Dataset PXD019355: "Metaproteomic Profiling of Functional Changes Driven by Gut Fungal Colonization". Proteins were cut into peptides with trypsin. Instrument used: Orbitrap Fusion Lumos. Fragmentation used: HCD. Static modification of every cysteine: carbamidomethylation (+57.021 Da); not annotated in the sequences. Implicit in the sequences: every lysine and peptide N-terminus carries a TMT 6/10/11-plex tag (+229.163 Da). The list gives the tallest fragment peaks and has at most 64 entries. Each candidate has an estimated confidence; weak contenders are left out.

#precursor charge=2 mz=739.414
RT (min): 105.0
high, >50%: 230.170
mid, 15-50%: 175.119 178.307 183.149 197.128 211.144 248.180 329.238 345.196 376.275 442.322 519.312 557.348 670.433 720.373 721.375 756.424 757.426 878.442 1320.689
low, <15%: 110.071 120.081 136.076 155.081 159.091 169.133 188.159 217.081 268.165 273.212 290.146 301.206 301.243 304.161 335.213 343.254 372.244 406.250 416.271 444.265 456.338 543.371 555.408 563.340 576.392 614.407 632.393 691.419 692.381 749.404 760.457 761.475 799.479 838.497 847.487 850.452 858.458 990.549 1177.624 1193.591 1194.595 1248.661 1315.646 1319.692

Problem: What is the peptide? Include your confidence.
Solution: AAFLQSLVEDR
Certainty: 99%

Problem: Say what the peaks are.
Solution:
- 120.08: imm(F)
- 175.12: y1
- 230.17: cleaved tag
- 273.21: a1
- 290.15: y2
- 301.21: b1
- 372.24: b2
- 519.31: b3
- 632.39: b4
- 760.46: b5
- 847.49: b6
- 1177.62: y10

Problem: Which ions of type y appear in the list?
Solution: y1, y2 and y10.